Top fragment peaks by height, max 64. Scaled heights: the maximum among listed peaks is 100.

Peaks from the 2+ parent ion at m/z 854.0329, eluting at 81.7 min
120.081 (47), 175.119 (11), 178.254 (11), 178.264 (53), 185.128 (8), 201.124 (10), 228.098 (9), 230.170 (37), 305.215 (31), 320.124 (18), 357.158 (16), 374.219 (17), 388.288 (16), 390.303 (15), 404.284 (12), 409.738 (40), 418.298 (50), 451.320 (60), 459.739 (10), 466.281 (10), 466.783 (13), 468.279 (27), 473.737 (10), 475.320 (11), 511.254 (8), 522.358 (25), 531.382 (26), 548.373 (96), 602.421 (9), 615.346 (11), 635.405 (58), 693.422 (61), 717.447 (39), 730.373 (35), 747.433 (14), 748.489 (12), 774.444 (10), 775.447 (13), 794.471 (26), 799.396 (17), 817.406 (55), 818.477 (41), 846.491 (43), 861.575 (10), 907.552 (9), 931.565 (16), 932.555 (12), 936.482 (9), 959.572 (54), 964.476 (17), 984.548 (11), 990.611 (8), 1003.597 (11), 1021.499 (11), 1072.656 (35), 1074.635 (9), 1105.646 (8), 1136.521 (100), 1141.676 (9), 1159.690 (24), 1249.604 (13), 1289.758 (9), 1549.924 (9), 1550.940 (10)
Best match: [+304.2071]-LLADELISPK[+304.2071]
Match confidence: near certain
PTMs: a TMTpro tag on the N-terminus and a TMTpro tag on K10
Chemical formula: C66[13C]14H137N13[15N]4O22
Mass error: +2.2 ppm
Share of listed intensity explained: 39%
Backbone bonds with an ion: 9 of 9
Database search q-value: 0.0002
Protein: Phosphorylase b kinase regulatory subunit beta (Phkb, Q7TSH2)
Position in protein: 445-454
Residues whose order the peaks leave open: none
Interpreted peaks: intact tag at 305.215, a_1 at 390.303, b_1 at 418.298, y_1 at 451.320, b_2 at 531.382, y_2 at 548.373, b_3 at 602.421, y_3 at 635.405, b_4 at 717.447, y_4 at 748.489, b_5 at 846.491, y_5 at 861.575, b_6 at 959.572, y_6 at 990.611, b_7 at 1072.656, y_7 at 1105.646, b_8-18 at 1141.676, b_8 at 1159.690, y_9 at 1289.758

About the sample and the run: Organism: Mus musculus. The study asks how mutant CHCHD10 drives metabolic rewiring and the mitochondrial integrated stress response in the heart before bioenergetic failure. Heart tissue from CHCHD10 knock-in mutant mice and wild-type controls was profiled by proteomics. The sample: material: heart. The protein sample was treated with trypsin for digestion. Spectra from Orbitrap Fusion Lumos, fragmentation method HCD.